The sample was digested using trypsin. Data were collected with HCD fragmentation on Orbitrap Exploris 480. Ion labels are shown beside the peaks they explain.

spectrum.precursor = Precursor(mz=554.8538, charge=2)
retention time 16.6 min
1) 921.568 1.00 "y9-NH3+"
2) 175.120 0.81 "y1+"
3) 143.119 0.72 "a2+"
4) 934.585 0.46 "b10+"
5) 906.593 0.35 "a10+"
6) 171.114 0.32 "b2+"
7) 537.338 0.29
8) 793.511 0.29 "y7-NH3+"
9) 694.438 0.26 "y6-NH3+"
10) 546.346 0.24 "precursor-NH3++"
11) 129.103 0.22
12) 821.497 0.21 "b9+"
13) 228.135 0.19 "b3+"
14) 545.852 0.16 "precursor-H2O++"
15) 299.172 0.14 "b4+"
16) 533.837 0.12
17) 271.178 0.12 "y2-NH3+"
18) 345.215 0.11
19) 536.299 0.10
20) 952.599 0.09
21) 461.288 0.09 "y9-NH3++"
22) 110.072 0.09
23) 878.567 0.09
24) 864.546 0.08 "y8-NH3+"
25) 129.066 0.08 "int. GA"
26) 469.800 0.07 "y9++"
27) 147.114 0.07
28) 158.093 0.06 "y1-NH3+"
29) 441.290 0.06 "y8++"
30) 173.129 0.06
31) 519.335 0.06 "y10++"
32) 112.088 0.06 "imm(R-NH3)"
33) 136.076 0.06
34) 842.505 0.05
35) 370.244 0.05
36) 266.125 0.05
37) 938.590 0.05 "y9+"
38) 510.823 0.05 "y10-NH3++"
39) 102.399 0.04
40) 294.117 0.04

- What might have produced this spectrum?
  AVGAVRPGLIR (0.99)

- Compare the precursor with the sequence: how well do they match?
  The calculated m/z comes out at 554.8511, for an error of +4.9 ppm.

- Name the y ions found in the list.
  y1, y8, y9 and y10.

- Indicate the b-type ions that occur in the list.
  b2, b3, b4, b9 and b10.